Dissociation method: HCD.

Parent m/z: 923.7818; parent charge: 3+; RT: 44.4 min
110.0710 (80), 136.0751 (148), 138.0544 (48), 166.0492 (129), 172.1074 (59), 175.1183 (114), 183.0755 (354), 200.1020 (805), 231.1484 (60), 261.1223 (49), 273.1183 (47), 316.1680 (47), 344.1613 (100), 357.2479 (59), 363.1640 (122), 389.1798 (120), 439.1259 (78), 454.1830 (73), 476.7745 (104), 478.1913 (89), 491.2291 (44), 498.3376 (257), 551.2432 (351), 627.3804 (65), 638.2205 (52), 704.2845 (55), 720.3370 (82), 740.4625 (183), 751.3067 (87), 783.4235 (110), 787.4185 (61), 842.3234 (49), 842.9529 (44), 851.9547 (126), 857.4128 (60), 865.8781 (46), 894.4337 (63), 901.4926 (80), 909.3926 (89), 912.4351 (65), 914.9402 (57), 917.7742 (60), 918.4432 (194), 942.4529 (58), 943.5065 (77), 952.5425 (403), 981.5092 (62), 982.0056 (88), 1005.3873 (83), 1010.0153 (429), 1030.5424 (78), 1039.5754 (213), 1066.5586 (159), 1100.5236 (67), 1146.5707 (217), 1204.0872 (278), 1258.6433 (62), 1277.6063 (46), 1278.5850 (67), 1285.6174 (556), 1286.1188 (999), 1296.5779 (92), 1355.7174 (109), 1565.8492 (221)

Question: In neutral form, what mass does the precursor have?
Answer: M = (m/z − 1.00728) × 3 = 2768.324 Da.

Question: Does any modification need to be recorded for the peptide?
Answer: Modified: yes (carbamidomethylation on C5 and carbamidomethylation on C8).

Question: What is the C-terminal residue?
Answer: Arginine, symbol R.

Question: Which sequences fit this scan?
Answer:
- AQYDC[Carbamidomethyl]LGC[Carbamidomethyl]VHPISTQSPDLEPILR | 99%

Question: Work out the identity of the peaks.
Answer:
1286.1188 y22 2+ isotope
200.1020 b2
1285.6174 y22 2+
1010.0153 y18 2+
952.5425 y8
183.0755 b2-NH3
1204.0872 y21 2+
498.3376 y4
1565.8492 y14
1146.5707 y20 2+
1039.5754 y9
740.4625 y6
1066.5586 y19 2+
136.0751 immonium Y
851.9547 y15 2+
363.1640 b3
175.1183 y1
783.4235 y14 2+
1355.7174 y12
476.7745 y8 2+
478.1913 b4
909.3926 b16 2+
982.0056 y17 2+ isotope
751.3067 b6
110.0710 immonium H
901.4926 y16 2+
439.1259 int(YDC[Carbamidomethyl])
454.1830 int(GC[Carbamidomethyl]VH)
627.3804 y5
981.5092 y17 2+
917.7742 precursor-H2O 3+
857.4128 y22 3+
172.1074 a2
638.2205 b5
865.8781 b15 2+
842.9529 y15-H2O 2+